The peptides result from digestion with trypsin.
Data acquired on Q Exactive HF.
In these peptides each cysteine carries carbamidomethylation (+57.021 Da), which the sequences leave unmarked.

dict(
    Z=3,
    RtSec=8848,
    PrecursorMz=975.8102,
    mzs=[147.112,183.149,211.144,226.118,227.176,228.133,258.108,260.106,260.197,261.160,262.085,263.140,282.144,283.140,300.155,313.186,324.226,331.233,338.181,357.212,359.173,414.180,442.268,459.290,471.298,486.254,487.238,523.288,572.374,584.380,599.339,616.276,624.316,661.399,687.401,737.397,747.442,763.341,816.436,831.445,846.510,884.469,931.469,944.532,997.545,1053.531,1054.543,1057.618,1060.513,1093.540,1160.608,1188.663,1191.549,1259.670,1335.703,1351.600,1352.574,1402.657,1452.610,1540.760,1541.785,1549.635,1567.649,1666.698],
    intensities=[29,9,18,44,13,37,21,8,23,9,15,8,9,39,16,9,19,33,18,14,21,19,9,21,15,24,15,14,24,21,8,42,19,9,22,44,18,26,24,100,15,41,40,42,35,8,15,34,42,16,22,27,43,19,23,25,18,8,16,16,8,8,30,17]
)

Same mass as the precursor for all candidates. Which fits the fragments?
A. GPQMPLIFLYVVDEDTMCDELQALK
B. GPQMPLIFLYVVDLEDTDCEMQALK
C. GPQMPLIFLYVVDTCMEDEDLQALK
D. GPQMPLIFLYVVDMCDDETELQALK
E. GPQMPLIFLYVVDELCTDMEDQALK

Choice C, GPQMPLIFLYVVDTCMEDEDLQALK.

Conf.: confident
Assigned peaks: y(1) = 147.11, int PL-CO = 183.15, int PL = 211.14, int PQ = 226.12, int LI = 227.18, int QM = 260.11, y(2) = 260.20, int IF = 261.16, int TC = 262.09, int YV = 263.14, b(3) = 283.14, int LQA = 313.19, int PLI = 324.23, y(3) = 331.23, b(4) = 414.18, y(4)-NH3 = 442.27, y(4) = 459.29, int PLIF = 471.30, int FLYV = 523.29, y(5) = 572.37, int PLIFL = 584.38, b(6) = 624.32, y(6) = 687.40, b(7) = 737.40, int PLIFLY = 747.44, y(7) = 816.44, b(8) = 884.47, y(8) = 931.47, b(9) = 997.55, y(9) = 1060.51, b(10) = 1160.61, y(10) = 1191.55, b(11) = 1259.67, y(11) = 1351.60, y(12) = 1452.61, y(13)-H2O = 1549.64, y(13) = 1567.65, y(14) = 1666.70